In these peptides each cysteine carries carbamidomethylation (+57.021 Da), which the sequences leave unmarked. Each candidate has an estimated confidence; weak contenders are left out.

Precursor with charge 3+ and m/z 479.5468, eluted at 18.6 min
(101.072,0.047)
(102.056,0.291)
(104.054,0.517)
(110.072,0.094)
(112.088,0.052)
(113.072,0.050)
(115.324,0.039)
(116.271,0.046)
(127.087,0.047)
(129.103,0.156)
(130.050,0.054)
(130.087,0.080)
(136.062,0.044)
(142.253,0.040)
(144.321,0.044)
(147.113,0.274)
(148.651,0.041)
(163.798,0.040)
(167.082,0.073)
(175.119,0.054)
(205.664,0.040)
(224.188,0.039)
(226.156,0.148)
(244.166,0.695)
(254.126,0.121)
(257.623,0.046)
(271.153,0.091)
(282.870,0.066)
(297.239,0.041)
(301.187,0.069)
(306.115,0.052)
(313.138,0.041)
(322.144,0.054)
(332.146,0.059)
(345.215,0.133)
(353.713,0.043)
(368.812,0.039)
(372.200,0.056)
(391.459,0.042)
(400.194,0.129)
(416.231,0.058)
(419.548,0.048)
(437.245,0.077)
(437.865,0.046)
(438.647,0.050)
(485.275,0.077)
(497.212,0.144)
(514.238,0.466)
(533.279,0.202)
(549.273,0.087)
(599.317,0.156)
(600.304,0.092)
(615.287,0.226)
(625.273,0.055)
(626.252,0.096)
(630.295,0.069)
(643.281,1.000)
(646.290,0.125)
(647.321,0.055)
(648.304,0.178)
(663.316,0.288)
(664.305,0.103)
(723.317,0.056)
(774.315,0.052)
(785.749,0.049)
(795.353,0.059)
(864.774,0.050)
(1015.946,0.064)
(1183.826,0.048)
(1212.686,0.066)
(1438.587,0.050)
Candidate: NRENEMNGM[Oxidation]TPK
Posterior probability: 95%
Calculated monoisotopic mass: 1435.6184 Da; Precursor error: +0.1 ppm; Share of listed intensity explained: 69%; Source protein: Signal transducer and activator of transcription (STAT1, A0A671XHP9); Species: Sparus aurata; Precursor neutral mass: 1435.619 Da; Residues the ladder does not order: N1-R2, G8-M9
Interpreted peaks: {"b5": 643.281, "y2": 244.166, "imm. M": 104.054, "b4": 514.238, "imm. E": 102.056, "y6": 663.316, "y1": 147.113, "a5": 615.287, "y6-CH4SO": 599.317, "y1-H2O": 129.103, "y2-H2O": 226.156, "b4-NH3": 497.212, "y3": 345.215, "b3": 400.194, "y6-NH3": 646.290, "b2-NH3": 254.126, "b5-NH3": 626.252, "b2": 271.153, "y5": 549.273, "y1-NH3": 130.087, "y5-CH4SO": 485.275, "a3": 372.200, "b5-H2O": 625.273, "b5++": 322.144, "imm. R-NH3": 112.088, "internal GM[Oxidation]T": 306.115, "b6": 774.315, "b4++": 257.623, "b5-H2O++": 313.138}

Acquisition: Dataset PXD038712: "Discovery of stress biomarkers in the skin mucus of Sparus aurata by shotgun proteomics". The sample analysed here came from Sparus aurata. Digestion enzyme: trypsin. Instrument of acquisition: Q Exactive.